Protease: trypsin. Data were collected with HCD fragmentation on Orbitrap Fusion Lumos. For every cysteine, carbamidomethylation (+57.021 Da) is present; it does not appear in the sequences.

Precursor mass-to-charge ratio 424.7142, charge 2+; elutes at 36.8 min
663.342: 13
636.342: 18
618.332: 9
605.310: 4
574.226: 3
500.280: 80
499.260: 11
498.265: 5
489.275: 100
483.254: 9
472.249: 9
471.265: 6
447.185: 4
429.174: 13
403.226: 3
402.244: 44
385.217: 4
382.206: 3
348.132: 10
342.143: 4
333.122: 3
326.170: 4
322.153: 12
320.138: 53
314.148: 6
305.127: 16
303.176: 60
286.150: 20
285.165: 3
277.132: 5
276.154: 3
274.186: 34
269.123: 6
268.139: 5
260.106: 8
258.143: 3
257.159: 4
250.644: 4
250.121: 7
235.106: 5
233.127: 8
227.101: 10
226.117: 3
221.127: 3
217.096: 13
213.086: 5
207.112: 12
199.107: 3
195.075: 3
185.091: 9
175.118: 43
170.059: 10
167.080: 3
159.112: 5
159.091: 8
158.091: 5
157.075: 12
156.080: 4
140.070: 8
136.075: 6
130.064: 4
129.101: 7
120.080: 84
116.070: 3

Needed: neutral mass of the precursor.
Mass (neutral) 847.414 Da, computed as (m/z − 1.00728) × 2.

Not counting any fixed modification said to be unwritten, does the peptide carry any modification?
Yes, it is modified: cyclisation to pyroglutamate on the N-terminus.

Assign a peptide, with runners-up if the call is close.
1. [Gln->pyro-Glu]-QTFSVQR - 0.99

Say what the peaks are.
175.118 is y1, 303.176 is y2, 402.244 is y3, 489.275 is y4, 636.342 is y5, 213.086 is b2, 447.185 is b4, 158.091 is y1-NH3, 285.165 is y2-H2O, 286.150 is y2-NH3, 385.217 is y3-NH3, 471.265 is y4-H2O, 472.249 is y4-NH3, 618.332 is y5-H2O, 195.075 is b2-H2O, 342.143 is b3-H2O, 429.174 is b4-H2O, 185.091 is a2, 207.112 is int(FS-CO), 217.096 is int(FS-H2O), 235.106 is int(FS), 120.080 is imm(F)

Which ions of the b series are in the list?
b2 and b4.

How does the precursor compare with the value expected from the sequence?
We calculate m/z 424.7167, so the error is -5.9 ppm.

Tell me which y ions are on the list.
y1, y2, y3, y4 and y5.

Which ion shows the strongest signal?
m/z: 489.275 | Ion: y4 | Description: the last 4 residues (SVQR), charge 1+